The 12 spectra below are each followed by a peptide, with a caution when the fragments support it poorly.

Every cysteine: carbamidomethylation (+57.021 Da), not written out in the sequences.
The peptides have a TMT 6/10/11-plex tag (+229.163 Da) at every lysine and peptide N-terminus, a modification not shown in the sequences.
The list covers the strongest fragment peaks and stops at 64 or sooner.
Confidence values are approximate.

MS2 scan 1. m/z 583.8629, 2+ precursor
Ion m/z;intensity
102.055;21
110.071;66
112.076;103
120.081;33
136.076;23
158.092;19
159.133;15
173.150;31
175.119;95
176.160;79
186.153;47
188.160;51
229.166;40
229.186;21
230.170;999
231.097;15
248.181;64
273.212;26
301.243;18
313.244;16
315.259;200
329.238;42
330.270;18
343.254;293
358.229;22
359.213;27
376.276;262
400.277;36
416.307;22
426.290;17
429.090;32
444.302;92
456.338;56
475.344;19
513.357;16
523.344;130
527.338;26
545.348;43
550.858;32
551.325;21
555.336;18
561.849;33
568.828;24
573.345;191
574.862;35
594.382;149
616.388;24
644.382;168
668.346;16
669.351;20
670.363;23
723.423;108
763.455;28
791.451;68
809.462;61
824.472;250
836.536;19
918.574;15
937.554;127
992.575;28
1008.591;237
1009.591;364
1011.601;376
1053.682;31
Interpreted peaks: no assignments
Peptide call: no confident match

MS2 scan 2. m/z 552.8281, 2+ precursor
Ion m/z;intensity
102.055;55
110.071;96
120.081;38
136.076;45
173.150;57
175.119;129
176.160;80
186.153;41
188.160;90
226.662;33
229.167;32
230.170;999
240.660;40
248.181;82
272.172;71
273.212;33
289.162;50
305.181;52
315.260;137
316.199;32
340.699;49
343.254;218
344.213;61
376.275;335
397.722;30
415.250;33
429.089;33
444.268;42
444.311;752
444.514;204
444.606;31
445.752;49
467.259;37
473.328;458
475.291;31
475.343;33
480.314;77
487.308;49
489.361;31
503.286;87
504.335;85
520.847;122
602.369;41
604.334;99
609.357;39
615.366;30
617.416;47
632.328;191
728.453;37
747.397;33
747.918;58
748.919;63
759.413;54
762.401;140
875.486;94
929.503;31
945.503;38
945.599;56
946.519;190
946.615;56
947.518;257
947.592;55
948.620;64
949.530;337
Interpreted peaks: no assignments
Peptide call: unassigned

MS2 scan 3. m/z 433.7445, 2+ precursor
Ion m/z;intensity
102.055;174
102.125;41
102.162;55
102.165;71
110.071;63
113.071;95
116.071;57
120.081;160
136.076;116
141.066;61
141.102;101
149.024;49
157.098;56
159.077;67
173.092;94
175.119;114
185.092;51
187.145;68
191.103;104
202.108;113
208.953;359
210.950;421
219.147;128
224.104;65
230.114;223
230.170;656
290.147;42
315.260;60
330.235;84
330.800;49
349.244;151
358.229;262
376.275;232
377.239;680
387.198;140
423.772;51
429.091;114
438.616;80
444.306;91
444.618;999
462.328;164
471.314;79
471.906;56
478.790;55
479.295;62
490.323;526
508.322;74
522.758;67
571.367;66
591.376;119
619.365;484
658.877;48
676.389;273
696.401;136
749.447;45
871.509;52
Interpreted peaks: no assignments
Peptide call: no peptide assigned

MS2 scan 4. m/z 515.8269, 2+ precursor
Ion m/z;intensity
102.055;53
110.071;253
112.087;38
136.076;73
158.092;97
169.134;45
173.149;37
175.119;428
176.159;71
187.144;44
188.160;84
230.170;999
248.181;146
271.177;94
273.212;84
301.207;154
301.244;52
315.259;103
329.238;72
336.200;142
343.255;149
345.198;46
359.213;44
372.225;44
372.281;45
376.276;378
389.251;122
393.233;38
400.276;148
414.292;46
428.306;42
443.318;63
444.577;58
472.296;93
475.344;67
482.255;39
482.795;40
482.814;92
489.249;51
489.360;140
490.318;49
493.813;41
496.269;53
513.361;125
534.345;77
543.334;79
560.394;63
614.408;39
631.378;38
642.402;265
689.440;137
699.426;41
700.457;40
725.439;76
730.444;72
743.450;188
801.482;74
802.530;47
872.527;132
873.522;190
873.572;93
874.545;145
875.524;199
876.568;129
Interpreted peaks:
  175.119 y1
  389.251 y3
  631.378 y5
  730.444 y6
  301.207 b1
  400.276 b2
  513.361 b3
  642.402 b4
  743.450 b5
  158.092 y1-NH3
  271.177 y2-NH3
  372.225 y3-NH3
  725.439 b5-H2O
  273.212 a1
  372.281 a2
  614.408 a4
  102.055 immonium E
  112.087 immonium R-NH3
  230.170 cleaved tag
Peptide call: AVLETIR
Estimated probability: 80%
Could also be: n/a

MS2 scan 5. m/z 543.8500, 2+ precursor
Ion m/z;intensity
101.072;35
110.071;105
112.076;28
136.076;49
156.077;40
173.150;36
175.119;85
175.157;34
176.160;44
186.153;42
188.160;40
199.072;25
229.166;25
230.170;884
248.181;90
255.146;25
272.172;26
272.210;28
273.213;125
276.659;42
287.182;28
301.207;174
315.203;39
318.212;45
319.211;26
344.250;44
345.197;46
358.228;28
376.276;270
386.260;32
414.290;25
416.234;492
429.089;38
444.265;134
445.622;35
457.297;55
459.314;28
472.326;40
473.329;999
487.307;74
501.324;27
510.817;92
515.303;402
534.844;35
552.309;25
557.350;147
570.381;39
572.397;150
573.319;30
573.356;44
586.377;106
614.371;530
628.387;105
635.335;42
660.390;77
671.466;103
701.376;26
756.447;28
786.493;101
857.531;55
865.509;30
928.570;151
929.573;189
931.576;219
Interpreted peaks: no assignments
Peptide call: no peptide assigned

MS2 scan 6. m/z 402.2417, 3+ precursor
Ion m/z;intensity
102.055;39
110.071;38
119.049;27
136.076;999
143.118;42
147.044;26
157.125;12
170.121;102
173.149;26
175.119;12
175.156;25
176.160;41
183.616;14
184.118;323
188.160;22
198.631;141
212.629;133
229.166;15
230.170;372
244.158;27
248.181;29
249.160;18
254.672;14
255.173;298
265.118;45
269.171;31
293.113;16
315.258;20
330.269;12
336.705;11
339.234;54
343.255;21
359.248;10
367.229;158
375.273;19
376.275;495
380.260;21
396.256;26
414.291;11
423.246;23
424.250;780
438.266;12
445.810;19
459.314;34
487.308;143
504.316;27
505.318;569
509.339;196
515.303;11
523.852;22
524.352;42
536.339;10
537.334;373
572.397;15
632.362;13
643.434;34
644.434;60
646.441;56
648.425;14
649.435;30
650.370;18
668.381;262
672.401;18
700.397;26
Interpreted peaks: no assignments
Peptide call: none found

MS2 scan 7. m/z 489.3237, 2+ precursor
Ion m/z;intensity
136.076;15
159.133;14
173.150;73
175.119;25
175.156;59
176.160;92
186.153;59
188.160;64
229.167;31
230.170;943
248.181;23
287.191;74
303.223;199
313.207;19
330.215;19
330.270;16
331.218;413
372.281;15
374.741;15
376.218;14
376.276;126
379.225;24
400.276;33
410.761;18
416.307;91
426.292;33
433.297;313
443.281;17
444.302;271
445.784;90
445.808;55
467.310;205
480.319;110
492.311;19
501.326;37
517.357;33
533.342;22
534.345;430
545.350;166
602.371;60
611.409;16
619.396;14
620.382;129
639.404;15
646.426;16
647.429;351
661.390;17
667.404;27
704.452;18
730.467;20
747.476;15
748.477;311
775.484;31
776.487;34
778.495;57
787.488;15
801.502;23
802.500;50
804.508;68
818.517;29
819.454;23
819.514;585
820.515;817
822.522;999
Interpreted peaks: no assignments
Peptide call: no reliable match

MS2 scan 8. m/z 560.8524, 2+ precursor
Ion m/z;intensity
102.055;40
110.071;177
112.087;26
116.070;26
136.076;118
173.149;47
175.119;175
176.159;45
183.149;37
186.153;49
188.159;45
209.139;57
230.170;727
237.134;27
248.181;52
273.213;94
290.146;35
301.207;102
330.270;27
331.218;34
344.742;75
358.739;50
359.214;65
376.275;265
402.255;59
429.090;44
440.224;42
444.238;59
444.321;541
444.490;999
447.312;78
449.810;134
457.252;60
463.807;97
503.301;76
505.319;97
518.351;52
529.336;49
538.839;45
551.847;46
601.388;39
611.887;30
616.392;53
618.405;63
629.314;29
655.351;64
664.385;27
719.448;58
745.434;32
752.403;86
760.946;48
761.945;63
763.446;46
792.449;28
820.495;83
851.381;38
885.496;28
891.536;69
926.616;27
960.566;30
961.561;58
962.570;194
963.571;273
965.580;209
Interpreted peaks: no assignments
Peptide call: not identified

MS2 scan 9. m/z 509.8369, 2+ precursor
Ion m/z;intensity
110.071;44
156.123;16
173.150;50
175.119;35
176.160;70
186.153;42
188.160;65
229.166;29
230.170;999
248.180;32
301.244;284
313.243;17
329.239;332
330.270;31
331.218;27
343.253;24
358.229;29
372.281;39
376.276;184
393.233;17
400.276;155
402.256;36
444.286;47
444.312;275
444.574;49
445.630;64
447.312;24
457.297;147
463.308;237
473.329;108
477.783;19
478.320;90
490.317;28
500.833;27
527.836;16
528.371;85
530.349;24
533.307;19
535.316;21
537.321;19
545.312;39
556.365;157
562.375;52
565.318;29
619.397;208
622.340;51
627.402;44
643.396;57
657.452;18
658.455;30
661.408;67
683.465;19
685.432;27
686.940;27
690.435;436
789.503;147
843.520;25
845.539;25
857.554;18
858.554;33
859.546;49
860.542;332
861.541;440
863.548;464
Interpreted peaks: no assignments
Peptide call: unassigned

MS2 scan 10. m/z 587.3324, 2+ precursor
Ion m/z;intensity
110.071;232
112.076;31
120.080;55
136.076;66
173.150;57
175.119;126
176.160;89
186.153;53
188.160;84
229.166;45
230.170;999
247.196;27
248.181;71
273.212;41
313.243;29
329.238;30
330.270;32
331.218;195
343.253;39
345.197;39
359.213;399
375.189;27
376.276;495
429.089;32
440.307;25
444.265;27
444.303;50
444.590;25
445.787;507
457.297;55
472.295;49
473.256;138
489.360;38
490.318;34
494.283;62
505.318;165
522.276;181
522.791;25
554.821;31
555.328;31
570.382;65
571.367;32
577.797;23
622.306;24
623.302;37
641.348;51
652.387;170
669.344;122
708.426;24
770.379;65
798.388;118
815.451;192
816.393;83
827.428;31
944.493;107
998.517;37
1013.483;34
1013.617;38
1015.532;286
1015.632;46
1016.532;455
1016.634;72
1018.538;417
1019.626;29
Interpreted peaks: no assignments
Peptide call: unidentified

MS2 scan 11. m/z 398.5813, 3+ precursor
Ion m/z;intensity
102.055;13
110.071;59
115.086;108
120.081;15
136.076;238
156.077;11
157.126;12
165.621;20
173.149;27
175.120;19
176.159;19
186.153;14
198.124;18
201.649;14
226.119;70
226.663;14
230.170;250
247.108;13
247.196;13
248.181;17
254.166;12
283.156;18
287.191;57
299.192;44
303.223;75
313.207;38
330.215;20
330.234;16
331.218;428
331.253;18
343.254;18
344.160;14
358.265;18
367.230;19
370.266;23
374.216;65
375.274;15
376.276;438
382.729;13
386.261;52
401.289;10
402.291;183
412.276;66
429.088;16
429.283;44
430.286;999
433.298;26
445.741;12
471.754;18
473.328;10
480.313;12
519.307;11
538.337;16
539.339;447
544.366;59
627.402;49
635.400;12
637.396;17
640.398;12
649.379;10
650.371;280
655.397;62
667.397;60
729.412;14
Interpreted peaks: no assignments
Peptide call: none found

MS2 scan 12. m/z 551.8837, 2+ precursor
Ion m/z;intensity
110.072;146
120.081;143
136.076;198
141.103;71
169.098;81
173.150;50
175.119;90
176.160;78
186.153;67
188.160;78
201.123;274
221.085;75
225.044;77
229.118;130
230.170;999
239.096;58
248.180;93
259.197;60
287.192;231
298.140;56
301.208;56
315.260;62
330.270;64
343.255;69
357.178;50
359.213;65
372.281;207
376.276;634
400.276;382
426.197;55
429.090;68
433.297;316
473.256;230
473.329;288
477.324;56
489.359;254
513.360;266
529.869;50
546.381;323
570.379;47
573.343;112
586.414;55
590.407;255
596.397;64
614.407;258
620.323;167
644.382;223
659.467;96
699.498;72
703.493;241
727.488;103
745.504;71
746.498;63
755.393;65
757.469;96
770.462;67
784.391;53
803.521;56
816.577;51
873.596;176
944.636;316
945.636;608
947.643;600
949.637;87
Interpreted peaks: no assignments
Peptide call: no reliable match

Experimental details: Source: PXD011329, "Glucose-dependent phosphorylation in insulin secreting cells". Taxonomy: Rattus norvegicus. Protein digestion was performed with trypsin. Instrument | LTQ Orbitrap Elite.